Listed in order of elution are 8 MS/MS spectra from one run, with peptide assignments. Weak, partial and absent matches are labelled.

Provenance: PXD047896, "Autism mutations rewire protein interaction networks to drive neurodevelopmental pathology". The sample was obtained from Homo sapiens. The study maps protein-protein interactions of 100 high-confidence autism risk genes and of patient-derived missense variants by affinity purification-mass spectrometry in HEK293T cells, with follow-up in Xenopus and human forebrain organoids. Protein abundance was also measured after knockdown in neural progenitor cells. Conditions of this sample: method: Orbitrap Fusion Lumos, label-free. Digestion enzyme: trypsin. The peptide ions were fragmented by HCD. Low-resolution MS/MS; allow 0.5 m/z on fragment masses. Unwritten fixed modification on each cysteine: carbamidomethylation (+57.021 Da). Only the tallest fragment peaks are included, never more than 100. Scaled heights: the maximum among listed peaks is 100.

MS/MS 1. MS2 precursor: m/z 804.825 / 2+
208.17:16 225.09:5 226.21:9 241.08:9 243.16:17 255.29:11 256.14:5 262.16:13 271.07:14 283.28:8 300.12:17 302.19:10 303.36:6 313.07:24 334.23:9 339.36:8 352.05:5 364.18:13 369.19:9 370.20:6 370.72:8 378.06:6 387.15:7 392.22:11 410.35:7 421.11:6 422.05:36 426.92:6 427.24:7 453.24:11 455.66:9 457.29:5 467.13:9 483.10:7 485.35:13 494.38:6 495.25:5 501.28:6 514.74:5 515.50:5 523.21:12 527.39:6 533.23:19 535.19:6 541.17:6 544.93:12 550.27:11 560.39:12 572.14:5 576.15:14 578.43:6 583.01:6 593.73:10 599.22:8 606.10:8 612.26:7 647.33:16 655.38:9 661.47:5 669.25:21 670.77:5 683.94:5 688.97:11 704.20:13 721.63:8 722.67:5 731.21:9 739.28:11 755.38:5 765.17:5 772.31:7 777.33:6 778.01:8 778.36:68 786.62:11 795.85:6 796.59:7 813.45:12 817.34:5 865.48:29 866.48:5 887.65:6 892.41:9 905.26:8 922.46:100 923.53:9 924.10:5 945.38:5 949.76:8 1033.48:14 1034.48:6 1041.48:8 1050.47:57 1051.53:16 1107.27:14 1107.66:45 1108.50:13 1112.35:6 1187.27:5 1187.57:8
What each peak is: b3-18 (225.09), b3-17 (226.21), b3 (243.16), y2 (262.16), b4-17 (283.28), b4 (300.12), b5-18 (369.19), b5 (387.15), y3 (422.05), b6 (501.28), y4-17 (533.23), b7-17 (541.17), y4 (550.27), y5-17 (647.33), y13^2 (655.38), b8-18 (669.25), y14^2 (683.94), y7 (778.36), precursor-18^2 (795.85), b10-18 (813.45), y8 (865.48), y8+i (866.48), y9 (922.46), y9+i (923.53), b12 (945.38), y10-18 (1033.48), b13-18 (1041.48), y11 (1108.50), b14 (1187.57)
Rank 1: GGQGSNGQ[+0.9840]GSGGNQCSR
Probability correct: 80%
Lower-ranked matches: GGQGSN[+0.9840]GQGSGGNQCSR (15%)
Localization is not certain.
Protein's organism: Homo sapiens; Measured neutral mass: 1607.635 Da

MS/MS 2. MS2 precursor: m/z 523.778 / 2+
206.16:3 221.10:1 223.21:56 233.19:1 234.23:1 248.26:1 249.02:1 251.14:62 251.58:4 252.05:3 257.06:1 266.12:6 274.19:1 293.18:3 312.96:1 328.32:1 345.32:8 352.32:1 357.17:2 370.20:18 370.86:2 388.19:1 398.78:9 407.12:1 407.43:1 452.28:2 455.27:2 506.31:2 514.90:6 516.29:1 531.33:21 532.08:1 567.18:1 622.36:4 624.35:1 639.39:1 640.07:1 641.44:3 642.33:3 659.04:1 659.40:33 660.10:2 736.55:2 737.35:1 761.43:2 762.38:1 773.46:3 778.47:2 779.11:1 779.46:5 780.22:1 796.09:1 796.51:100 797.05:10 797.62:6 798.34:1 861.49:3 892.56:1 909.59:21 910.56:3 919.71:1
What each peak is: a2 (223.21), b2 (251.14), y4^2 (266.12), b3-18 (370.20), y6^2 (398.78), y7^2 (455.27), precursor-18^2 (514.90), y4 (531.33), y5-18 (641.44), y5-17 (642.33), y5 (659.40), y6-17 (779.46), y6 (796.51), y7 (909.59), y7+i (910.56)
Rank 1: HIHQNIER
Probability correct: 98%
Bonds covered: 4 of 7; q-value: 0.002; Protein's organism: Homo sapiens; Measured neutral mass: 1045.541 Da

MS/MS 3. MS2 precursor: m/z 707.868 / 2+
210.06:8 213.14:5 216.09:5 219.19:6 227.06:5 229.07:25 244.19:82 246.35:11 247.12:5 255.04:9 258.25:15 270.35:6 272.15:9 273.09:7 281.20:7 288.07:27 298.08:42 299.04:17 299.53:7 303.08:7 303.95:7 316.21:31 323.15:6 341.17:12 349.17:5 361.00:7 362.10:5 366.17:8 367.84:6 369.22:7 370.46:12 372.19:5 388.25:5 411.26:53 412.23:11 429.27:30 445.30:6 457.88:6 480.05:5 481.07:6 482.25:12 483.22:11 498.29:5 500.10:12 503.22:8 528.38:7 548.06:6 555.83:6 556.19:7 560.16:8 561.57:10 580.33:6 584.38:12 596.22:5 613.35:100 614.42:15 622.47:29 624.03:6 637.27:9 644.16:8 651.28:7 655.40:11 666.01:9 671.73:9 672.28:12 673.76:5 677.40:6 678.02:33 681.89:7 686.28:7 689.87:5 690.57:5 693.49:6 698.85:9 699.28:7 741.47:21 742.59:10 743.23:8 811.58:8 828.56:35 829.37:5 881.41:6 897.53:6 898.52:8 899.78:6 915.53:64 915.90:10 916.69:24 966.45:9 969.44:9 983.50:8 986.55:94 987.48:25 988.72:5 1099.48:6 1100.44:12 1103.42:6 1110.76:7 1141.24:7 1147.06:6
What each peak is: b2 (229.07), y2 (244.19), a3 (288.07), b3-18 (298.08), b3 (316.21), y3-17 (341.17), b4-18 (411.26), b4 (429.27), y4 (445.30), b5-18 (482.25), y5-18 (498.29), y6 (613.35), y6+i (614.42), y13^2 (622.47), precursor-18^2 (698.85), y7 (741.47), y7+i (742.59), y8 (828.56), y8+i (829.37), b9-18 (881.41), y9-18 (897.53), y9-17 (898.52), y9 (915.53), y10 (986.55), y10+i (987.48)
Rank 1: [+43.0058]-QGSLASSKPASNPK
Probability correct: 85%
Lower-ranked matches: something unlisted (15%)
Bonds covered: 10 of 13; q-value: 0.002; Protein's organism: Homo sapiens; Measured neutral mass: 1413.721 Da

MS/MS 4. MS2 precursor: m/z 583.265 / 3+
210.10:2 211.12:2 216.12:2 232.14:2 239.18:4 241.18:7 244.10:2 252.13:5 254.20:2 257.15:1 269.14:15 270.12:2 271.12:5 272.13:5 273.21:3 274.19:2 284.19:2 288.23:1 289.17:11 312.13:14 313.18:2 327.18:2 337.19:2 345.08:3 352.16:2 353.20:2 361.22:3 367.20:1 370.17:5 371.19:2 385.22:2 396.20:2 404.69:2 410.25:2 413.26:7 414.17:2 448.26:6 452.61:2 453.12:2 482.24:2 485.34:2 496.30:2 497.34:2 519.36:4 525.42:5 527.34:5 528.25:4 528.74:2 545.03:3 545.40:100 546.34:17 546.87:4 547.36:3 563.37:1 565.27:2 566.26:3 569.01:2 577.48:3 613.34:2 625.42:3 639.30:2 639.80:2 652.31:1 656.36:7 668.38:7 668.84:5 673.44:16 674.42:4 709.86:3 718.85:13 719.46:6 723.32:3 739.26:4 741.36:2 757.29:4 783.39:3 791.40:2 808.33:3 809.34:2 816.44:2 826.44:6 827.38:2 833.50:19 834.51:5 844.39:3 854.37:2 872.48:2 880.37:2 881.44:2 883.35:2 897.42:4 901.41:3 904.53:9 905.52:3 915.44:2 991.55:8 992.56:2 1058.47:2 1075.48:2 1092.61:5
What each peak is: b2 (312.13), y3 (361.22), b3 (413.26), b3+i (414.17), y4 (448.26), y5 (545.40), y5+i (546.34), y10^2 (546.87), b6 (656.36), y13^2 (668.38), y6 (673.44), y6+i (674.42), y14^2 (718.85), b7 (757.29), y7 (833.50), y7+i (834.51), b8 (844.39), b9-18 (897.42), y8 (904.53), y8+i (905.52), b9 (915.44), y9 (991.55), y9+i (992.56), b10 (1075.48), y10 (1092.61)
Rank 1: [+43.0058]-MHTGGETSACKPSSVR
Probability correct: 90%
Bonds covered: 10 of 15; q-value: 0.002; Protein's organism: Homo sapiens; Measured neutral mass: 1746.773 Da

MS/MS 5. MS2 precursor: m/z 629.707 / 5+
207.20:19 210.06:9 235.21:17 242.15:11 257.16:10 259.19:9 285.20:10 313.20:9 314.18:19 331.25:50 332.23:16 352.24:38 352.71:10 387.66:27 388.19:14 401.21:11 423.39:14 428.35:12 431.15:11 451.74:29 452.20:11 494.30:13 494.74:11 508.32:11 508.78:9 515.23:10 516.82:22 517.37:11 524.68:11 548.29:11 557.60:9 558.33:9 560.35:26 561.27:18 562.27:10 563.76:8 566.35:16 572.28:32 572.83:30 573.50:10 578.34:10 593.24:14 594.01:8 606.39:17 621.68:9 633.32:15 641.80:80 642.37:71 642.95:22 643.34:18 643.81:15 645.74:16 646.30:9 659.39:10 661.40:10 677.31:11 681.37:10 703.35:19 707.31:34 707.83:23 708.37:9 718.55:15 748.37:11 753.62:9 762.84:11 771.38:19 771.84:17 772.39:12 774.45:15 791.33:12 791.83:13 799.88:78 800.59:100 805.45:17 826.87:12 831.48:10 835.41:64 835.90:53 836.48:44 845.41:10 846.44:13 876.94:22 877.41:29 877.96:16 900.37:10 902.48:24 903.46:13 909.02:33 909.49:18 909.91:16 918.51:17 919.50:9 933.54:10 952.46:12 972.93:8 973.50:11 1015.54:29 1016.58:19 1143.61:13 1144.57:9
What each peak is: y2 (331.25), b10^2 or y4-18 (515.23), y10^2 (641.80), y11^2 (707.31), y13^2 (799.88), y14^2 (835.41), y15^2 (909.02), y16^2 (972.93)
Rank 1: LAPSFSFHAAGLQM[+15.9949]AGQMPHSHQYSDRR isolated at M+1
Probability correct: 85%
Lower-ranked matches: something unlisted (15%)
Bonds covered: 7 of 27; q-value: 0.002; Protein's organism: Homo sapiens; Measured neutral mass: 3143.499 Da (M+1 peak)

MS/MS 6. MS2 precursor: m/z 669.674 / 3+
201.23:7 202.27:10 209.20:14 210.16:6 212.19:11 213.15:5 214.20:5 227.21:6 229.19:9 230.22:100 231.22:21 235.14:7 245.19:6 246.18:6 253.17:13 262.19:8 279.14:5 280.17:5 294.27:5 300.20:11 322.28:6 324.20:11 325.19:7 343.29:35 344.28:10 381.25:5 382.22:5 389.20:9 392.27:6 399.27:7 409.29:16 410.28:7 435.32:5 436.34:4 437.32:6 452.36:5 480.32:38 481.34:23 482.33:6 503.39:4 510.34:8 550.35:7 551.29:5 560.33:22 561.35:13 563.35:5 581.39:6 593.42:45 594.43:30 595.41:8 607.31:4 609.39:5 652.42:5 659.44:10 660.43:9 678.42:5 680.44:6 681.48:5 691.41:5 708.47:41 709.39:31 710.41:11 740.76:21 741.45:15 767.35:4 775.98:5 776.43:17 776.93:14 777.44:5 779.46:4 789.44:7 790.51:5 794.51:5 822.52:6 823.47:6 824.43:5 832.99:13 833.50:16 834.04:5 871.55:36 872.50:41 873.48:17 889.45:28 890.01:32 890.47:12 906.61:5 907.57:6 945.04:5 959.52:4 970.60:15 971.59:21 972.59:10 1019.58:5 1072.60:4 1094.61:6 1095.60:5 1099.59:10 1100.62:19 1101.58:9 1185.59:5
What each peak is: -
Rank 1: unassigned
Measured neutral mass: 2006.000 Da

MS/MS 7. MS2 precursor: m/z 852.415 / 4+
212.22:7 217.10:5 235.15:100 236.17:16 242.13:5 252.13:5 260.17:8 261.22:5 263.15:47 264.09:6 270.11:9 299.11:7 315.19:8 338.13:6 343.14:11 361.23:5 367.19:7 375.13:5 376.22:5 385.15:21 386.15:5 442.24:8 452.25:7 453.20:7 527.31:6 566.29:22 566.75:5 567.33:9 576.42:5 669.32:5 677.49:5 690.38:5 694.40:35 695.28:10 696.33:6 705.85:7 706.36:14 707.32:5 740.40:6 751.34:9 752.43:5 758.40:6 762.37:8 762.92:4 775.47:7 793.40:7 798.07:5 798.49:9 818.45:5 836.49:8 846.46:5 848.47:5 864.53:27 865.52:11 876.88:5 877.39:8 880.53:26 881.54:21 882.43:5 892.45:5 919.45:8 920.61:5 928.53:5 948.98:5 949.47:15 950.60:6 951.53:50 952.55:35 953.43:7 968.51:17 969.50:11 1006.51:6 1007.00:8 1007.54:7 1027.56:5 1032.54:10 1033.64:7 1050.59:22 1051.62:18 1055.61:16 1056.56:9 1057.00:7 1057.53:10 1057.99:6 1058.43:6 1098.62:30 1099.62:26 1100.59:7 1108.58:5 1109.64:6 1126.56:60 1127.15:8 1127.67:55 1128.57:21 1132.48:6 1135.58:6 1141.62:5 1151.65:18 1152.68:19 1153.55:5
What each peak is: -
Rank 1: no reliable match
Measured neutral mass: 3405.631 Da

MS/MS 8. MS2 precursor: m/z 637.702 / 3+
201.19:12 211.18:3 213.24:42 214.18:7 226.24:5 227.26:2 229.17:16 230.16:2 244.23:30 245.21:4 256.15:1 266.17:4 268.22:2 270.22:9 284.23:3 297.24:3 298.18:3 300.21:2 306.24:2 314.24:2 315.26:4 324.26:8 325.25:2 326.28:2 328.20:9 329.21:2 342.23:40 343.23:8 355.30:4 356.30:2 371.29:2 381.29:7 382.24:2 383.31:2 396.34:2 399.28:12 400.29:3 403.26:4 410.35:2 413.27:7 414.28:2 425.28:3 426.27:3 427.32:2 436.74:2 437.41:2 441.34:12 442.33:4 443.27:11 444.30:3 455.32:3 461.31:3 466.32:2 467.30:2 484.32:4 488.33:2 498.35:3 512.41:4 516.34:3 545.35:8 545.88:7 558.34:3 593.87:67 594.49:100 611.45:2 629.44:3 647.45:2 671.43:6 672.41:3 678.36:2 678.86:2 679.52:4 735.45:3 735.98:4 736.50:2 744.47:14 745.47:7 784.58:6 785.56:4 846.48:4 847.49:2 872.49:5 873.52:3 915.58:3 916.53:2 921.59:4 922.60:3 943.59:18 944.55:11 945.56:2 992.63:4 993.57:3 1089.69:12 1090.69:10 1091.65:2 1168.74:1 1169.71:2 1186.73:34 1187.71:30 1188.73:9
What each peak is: b2 (213.24), y2-18 (226.24), y2 (244.23), y3-18 (297.24), y3 (315.26), b3-18 (324.26), b3 (342.23), y4-18 (425.28), y4-17 (426.27), b4 (441.34), b4+i (442.33), y4 (443.27), y4+i (444.30), y10^2 (545.35), y5 (558.34), y11^2 (593.87), b6 (611.45), y6 (671.43), y6+i (672.41), y14^2 (735.45), y7 (784.58), y8 (921.59), y8+i (922.60), y9 (992.63), y9+i (993.57), y10 (1089.69), y10+i (1090.69), y11 (1186.73), y11+i (1187.71)
Rank 1: IVEVLGIPPAHILDQAPK isolated at M+1
Probability correct: 40%
Lower-ranked matches: something unlisted (60%)
Measured neutral mass: 1910.084 Da (M+1 peak)